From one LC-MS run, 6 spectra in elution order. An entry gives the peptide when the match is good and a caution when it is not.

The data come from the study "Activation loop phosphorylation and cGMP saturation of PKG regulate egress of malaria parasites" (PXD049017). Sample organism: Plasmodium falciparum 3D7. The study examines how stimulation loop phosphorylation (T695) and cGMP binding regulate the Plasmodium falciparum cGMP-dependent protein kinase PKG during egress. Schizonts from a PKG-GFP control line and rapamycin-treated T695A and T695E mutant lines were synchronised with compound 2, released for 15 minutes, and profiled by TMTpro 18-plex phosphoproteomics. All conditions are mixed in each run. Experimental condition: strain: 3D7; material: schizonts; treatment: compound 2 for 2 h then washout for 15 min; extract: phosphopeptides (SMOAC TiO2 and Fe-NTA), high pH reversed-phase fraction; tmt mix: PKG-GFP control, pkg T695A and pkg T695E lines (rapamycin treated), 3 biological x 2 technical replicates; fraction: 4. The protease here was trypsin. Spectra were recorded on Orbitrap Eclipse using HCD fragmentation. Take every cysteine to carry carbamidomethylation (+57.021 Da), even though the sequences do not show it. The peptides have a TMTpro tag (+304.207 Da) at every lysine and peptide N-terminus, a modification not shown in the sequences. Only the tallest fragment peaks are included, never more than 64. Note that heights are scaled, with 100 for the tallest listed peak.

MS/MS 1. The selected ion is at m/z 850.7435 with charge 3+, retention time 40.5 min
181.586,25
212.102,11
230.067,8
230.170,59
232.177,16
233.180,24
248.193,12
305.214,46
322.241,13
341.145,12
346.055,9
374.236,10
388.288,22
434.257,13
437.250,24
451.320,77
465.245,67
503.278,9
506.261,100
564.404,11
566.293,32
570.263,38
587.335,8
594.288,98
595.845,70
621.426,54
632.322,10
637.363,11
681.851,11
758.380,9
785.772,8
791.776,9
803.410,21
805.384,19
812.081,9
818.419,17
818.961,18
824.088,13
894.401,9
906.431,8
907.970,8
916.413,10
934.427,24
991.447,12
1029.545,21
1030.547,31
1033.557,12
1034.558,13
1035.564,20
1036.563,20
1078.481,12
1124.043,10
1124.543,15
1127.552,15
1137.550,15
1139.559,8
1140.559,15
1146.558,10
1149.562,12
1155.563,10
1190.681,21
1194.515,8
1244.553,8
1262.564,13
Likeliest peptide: CEPNEGSTT[Phospho]PSRNDGIK
Confidence: probable
Matched peaks: 594.29 -> b2; 451.32 -> y1; 595.85 -> y8++; 465.25 -> b1; 621.43 -> y3; 305.21 -> whole tag; 570.26 -> internal PSRND; 566.29 -> a2; 934.43 -> b5; 437.25 -> a1; 1190.68 -> y8; 805.38 -> b4; 1262.56 -> b9-H3PO4; 341.15 -> internal EPN; 991.45 -> b6; 1078.48 -> b7; 564.40 -> y2; 637.36 -> y9-H3PO4++; 212.10 -> internal PN; 916.41 -> b5-H2O; 906.43 -> a5; 587.34 -> y8-NH3++

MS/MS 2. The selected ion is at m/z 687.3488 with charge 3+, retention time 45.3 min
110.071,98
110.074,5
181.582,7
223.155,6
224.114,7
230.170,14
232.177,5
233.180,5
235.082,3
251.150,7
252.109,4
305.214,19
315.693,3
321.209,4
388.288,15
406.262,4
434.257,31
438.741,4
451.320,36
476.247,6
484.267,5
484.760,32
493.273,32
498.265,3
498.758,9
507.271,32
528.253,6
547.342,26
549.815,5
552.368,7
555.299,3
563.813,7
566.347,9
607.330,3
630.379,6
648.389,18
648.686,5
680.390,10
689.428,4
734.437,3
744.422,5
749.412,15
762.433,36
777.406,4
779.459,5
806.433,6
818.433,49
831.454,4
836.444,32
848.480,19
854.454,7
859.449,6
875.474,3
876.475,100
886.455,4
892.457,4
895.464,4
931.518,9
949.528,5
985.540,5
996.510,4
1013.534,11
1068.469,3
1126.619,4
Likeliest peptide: EITNNHLSS[Phospho]NDK
Confidence: probable
Matched peaks: 876.48 -> b5; 110.07 -> immonium H; 762.43 -> b4; 451.32 -> y1; 507.27 -> b6++; 836.44 -> y5-H3PO4; 434.26 -> b1; 547.34 -> b2; 305.21 -> whole tag; 848.48 -> a5; 648.39 -> b3; 749.41 -> y4-H3PO4; 1013.53 -> b6; 680.39 -> y3; 566.35 -> y2; 498.76 -> b6-NH3++; 251.15 -> internal HL; 224.11 -> internal NH-CO; 563.81 -> b7++; 859.45 -> b5-NH3; 630.38 -> b3-H2O; 223.16 -> internal HL-CO; 744.42 -> b4-H2O; 949.53 -> y6-H3PO4; 985.54 -> a6; 406.26 -> a1; 1126.62 -> b7; 996.51 -> b6-NH3; 252.11 -> internal NH; 555.30 -> b7-NH3++; 734.44 -> a4; 607.33 -> b8++; 498.27 -> b6-H2O++

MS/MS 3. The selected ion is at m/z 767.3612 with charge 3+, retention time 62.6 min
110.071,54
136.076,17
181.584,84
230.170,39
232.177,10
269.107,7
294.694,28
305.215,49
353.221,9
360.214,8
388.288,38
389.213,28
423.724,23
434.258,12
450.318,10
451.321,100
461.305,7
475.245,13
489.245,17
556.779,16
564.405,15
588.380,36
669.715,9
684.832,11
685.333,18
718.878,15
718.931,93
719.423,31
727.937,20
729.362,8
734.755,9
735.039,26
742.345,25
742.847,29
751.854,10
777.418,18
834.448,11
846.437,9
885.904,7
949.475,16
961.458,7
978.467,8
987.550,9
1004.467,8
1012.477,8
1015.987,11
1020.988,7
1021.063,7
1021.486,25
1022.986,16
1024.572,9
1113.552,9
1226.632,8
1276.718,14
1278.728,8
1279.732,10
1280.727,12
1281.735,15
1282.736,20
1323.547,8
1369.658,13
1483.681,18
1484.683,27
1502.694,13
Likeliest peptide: NRSDS[Phospho]MYLDDMHK
Confidence: secure
Matched peaks: 451.32 -> y1; 110.07 -> immonium H; 305.22 -> whole tag; 588.38 -> y2; 719.42 -> y3; 742.85 -> b10-H3PO4++ isotope; 294.69 -> y2++; 389.21 -> b4++; 1484.68 -> b10-H3PO4 isotope; 742.35 -> b10-H3PO4++; 423.72 -> b5-H3PO4++; 777.42 -> b4; 685.33 -> b9-H3PO4++ isotope; 1483.68 -> b10-H3PO4; 489.25 -> b6-H3PO4++; 136.08 -> immonium Y; 949.48 -> y5; 475.25 -> y5++; 684.83 -> b9-H3PO4++; 834.45 -> y4; 846.44 -> b5-H3PO4; 360.21 -> y3++

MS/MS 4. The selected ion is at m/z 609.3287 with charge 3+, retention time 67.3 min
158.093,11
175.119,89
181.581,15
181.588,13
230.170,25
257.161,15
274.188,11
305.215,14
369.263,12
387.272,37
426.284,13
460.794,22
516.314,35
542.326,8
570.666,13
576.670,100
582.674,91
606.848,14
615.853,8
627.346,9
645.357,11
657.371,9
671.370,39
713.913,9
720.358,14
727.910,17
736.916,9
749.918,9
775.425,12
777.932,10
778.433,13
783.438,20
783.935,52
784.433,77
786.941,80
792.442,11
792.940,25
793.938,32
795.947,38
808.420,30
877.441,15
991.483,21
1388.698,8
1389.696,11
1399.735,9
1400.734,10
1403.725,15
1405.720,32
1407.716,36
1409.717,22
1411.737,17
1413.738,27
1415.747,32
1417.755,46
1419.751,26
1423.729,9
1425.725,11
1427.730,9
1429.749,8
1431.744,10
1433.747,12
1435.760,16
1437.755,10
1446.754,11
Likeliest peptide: KNS[Phospho]YEELVR
Confidence: secure
Matched peaks: 576.67 -> prec-H3PO4+++; 175.12 -> y1; 671.37 -> b6-H3PO4++; 387.27 -> y3; 516.31 -> y4; 808.42 -> y6; 460.79 -> b3-H3PO4++; 991.48 -> y8-H3PO4; 727.91 -> b7-H3PO4++; 257.16 -> y2-NH3; 877.44 -> y7-H3PO4; 305.22 -> whole tag; 606.85 -> b5-H3PO4++; 720.36 -> b6++; 426.28 -> b2++; 369.26 -> b1++; 274.19 -> y2; 645.36 -> y5; 158.09 -> y1-NH3; 627.35 -> y5-H2O; 542.33 -> b4-H3PO4++

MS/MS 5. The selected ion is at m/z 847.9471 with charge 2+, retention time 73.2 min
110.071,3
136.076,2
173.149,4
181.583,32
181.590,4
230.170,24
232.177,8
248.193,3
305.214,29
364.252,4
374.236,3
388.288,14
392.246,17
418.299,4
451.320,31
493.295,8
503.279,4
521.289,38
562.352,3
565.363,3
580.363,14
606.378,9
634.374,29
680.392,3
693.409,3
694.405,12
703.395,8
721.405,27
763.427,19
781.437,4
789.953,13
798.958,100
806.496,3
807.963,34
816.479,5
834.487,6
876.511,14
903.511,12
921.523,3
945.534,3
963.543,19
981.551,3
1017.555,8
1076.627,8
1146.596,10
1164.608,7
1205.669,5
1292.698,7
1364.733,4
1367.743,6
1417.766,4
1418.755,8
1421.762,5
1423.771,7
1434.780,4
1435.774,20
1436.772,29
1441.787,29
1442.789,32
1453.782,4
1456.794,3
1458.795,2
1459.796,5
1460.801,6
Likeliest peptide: SELSLS[Phospho]NEK
Confidence: secure
Matched peaks: 798.96 -> prec-H3PO4++; 521.29 -> b2; 451.32 -> y1; 634.37 -> b3; 305.21 -> whole tag; 721.41 -> b4; 963.54 -> y6-H3PO4; 763.43 -> y4-H3PO4; 392.25 -> b1; 876.51 -> y5-H3PO4; 580.36 -> y2; 694.41 -> y3; 903.51 -> b6-H3PO4; 1146.60 -> b8-H3PO4; 606.38 -> a3; 493.30 -> a2; 703.40 -> b4-H2O; 1076.63 -> y7-H3PO4; 1017.56 -> b7-H3PO4; 834.49 -> b5; 816.48 -> b5-H2O; 1205.67 -> y8-H3PO4; 503.28 -> b2-H2O; 364.25 -> a1; 806.50 -> a5; 693.41 -> a4; 562.35 -> y2-H2O

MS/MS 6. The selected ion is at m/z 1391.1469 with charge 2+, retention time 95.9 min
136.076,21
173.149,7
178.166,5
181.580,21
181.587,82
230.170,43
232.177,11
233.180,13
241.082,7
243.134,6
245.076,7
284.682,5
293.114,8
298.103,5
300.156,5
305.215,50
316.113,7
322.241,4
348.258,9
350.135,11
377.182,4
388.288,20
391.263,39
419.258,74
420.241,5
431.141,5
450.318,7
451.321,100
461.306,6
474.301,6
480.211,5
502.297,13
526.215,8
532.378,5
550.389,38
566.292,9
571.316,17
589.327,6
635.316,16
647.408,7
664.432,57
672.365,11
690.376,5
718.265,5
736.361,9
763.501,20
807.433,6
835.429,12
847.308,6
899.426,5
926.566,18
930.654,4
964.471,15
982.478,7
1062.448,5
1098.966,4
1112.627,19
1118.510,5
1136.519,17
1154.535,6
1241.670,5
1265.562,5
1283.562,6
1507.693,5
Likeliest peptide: NM[Oxidation]S[Phospho]TYEGDELEGEYVNVK
Confidence: favoured
Next best: NM[Oxidation]ST[Phospho]YEGDELEGEYVNVK, outside chance
The doubt is over which residue is modified.
Matched peaks (best match): 451.32 -> y1; 419.26 -> b1; 664.43 -> y3; 305.22 -> whole tag; 391.26 -> a1; 550.39 -> y2; 136.08 -> immonium Y; 763.50 -> y4; 1112.63 -> y7; 926.57 -> y5; 635.32 -> b3-H3PO4; 502.30 -> b2-CH4SO; 350.14 -> internal YEG; 736.36 -> b4-H3PO4; 566.29 -> b2; 293.11 -> internal YE; 316.11 -> internal EGE; 245.08 -> internal DE; 647.41 -> y3-NH3; 243.13 -> internal EL; 1241.67 -> y8; 1062.45 -> b6-CH4SO; 899.43 -> b5-H3PO4; 298.10 -> internal EGE-H2O; 532.38 -> y2-H2O; 300.16 -> internal LEG; 431.14 -> internal EGDE; 377.18 -> internal YVN